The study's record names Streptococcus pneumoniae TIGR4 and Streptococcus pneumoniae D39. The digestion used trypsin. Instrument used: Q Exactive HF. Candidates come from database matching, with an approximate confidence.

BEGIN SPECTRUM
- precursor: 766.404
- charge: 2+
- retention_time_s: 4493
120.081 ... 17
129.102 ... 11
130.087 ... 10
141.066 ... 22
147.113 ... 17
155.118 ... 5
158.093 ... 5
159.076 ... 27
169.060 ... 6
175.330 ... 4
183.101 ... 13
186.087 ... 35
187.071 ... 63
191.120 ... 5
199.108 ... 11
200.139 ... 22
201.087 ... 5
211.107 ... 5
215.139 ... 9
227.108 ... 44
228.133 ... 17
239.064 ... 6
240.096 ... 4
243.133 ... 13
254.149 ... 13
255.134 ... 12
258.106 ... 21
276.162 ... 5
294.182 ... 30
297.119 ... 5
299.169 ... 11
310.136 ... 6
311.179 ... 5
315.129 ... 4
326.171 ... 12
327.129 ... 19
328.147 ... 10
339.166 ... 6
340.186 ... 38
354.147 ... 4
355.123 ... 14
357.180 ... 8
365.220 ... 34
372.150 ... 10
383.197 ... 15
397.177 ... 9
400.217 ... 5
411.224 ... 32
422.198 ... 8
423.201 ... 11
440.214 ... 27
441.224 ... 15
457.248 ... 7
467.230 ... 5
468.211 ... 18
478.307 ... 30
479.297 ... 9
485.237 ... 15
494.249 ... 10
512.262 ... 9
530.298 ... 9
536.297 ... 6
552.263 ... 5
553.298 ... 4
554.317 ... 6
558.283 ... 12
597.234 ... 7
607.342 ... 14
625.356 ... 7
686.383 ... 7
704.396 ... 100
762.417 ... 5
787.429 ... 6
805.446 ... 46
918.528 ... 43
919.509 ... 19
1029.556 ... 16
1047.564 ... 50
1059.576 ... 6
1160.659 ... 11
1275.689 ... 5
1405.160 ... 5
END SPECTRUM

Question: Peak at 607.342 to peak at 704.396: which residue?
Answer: The peaks are 97.054 apart, matching proline (P) with residue mass 97.053.

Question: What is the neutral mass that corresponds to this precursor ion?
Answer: M = (m/z − 1.00728) × 2 = 1530.793 Da.

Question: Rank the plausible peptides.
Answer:
1) GEANLELTPELAFK, 0.99

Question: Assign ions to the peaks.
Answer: 704.40 y6, 187.07 b2, 1047.56 y9, 805.45 y7, 918.53 y8, 340.19 internal PEL, 186.09 internal AN, 365.22 y3, 411.22 internal PELA, 478.31 y4, 294.18 y2, 159.08 a2, 200.14 internal NL-28, 258.11 b3, 468.21 b5-17, 147.11 y1, 120.08 immonium F, 228.13 internal NL, 1029.56 y9-18, 485.24 b5, 607.34 y5, 355.12 b4-17, 243.13 internal LE, 299.17 internal ANL, 199.11 internal TP, 129.10 y1-18, 1160.66 y10, 130.09 y1-17, 372.15 b4, 215.14 internal LT, 686.38 y6-18, 787.43 y7-18, 169.06 b2-18, 158.09 internal AN-28, 467.23 b5-18, 297.12 internal EAN-18, 201.09 internal EA, 240.10 b3-18, 354.15 b4-18, 315.13 internal EAN

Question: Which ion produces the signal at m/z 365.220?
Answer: m/z 365.220 represents y3, namely the last 3 residues (AFK), charge 1+.